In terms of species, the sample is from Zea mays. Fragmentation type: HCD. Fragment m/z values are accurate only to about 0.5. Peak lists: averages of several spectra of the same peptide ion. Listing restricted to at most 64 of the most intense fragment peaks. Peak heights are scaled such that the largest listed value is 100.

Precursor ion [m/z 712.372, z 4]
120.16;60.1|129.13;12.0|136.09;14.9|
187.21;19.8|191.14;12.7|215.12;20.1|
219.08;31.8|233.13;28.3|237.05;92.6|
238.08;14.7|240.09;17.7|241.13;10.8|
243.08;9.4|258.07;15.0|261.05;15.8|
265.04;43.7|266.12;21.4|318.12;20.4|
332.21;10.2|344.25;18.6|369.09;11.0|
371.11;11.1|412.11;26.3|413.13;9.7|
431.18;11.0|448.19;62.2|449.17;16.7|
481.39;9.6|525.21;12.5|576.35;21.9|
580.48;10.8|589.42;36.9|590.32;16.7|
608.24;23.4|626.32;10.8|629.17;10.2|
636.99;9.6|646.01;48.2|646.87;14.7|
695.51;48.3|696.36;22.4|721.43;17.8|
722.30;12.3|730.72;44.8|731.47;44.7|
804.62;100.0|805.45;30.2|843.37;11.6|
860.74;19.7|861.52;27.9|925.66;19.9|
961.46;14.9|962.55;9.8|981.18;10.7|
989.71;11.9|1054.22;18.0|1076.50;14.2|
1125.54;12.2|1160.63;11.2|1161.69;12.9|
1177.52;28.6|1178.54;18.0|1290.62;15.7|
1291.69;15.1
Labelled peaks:
* 448.19 = y4
* 576.35 = y5
* 961.46 = y8
* 481.39 = y8++
* 1076.50 = y9
* 1177.52 = y10
* 589.42 = y10++
* 1290.62 = y11
* 646.01 = y11++
* 695.51 = y12++
* 730.72 = y13++
* 804.62 = y14++
* 925.66 = y16++
* 1161.69 = y20++
* 265.04 = b2
* 412.11 = b3
* 525.21 = b4
* 626.32 = b5
* 129.13 = y1-H2O
* 843.37 = y7-NH3
* 608.24 = b5-H2O
* 237.05 = a2
* 431.18 = y4-NH3 or y7++
* 120.16 = Imm-F
* 136.09 = Imm-Y
* 413.13 = b3 M+1
* 449.17 = y4 M+1
* 962.55 = y8 M+1
* 1178.54 = y10 M+1
Leading candidate: TYFLTIEQ(+0.98)EIFAVLTDTFHKPGFK
Estimated confidence: confident
Calculated mass: 2845.4578 Da | Explained intensity: 58% | Bonds covered: 14 of 23 | Order not shown by the fragments: T1-Y2, I6-Q8, E9-I10, T17-H19, P21-K24